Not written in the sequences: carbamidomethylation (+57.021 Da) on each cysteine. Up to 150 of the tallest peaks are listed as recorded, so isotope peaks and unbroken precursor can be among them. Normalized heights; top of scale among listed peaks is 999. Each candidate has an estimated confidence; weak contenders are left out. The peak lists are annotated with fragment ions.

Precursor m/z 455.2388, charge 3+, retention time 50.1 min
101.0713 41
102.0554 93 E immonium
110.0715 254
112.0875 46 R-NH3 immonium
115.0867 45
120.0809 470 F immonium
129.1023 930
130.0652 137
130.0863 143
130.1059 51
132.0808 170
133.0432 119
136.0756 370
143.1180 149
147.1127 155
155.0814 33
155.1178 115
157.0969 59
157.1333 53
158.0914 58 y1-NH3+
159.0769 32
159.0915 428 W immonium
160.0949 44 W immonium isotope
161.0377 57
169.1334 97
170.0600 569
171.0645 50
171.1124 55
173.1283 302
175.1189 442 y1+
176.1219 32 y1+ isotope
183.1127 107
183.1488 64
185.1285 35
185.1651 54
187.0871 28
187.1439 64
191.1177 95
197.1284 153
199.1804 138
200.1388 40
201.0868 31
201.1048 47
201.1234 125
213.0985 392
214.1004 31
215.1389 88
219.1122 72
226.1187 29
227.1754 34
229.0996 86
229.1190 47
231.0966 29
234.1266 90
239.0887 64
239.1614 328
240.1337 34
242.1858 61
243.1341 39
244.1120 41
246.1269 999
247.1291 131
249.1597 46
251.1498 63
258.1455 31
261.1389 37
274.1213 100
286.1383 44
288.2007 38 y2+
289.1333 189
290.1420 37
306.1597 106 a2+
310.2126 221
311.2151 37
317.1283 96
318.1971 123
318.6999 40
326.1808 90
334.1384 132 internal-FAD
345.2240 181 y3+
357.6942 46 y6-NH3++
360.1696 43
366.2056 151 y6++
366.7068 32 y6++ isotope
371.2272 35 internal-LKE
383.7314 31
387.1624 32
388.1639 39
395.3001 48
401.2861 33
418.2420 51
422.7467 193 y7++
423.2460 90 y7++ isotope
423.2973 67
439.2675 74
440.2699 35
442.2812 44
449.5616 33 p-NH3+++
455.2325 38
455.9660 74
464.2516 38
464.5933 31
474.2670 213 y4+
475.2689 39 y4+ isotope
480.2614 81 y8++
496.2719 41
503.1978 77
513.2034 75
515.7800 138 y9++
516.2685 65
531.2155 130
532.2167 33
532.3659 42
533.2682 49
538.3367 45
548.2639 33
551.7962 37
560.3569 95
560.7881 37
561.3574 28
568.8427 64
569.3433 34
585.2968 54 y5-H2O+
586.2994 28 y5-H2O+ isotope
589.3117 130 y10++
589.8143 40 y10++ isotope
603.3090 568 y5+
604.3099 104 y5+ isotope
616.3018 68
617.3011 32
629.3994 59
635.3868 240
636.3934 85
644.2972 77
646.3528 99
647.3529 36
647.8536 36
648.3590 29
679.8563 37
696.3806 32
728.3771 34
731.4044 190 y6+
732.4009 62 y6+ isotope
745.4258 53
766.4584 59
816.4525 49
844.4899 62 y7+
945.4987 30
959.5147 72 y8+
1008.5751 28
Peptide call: WFADLKEEGIR
Certainty: 0.99
Chemical formula: C63H94N16O18
Monoisotopic mass: 1362.6932 Da
Explained intensity: 28%
Precursor neutral mass: 1362.695 Da
Probable co-eluting peptide: CLPVLIHG (2+, m/z 454.75): 213.0985 y2+, 274.1213 b2+, 326.1808 y3+, 439.2675 y4+, 538.3367 y5+, 635.3868 y6+

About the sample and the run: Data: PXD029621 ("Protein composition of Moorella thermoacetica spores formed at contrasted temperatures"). The origin of the sample is Moorella thermoacetica ATCC 39073. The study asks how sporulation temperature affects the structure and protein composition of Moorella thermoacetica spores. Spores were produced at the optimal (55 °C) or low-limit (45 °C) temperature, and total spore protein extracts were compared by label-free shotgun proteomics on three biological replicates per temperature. Sample conditions: strain: ATCC 39073; material: spores; treatment: sporulation at 55 °C; medium: meat liver agar; extract: total spore protein extract. The protease used was trypsin. Fragmentation: HCD; instrument: Exactive Plus.